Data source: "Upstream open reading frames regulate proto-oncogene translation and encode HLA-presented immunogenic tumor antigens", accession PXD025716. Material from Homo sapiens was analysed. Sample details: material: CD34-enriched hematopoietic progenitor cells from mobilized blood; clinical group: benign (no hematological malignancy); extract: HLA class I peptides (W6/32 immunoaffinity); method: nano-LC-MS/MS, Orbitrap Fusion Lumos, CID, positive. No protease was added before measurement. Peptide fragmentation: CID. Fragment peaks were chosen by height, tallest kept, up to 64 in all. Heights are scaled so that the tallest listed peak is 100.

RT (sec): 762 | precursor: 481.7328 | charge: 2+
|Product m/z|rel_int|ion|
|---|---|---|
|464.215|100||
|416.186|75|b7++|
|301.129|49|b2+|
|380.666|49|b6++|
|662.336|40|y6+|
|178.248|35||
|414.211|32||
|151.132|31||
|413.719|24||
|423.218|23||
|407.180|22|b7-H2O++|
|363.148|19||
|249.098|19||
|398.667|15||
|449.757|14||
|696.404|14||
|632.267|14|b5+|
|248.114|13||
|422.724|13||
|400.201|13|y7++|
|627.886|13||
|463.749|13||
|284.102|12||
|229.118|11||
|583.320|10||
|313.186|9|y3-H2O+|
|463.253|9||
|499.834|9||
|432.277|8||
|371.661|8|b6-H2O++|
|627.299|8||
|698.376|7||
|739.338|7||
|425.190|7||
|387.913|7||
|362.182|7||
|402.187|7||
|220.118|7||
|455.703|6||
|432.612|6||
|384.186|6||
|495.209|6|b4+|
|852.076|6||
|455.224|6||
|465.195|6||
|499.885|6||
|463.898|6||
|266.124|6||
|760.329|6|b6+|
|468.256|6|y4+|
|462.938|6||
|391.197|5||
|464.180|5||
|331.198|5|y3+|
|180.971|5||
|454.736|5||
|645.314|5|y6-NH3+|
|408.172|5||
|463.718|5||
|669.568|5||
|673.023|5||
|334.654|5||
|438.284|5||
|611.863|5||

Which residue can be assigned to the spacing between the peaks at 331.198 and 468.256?
The spacing of 137.058 matches histidine (H), whose residue mass is 137.059.

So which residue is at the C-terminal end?
It is leucine or isoleucine (L/I).

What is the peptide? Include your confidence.
YHGHHQAL 0.99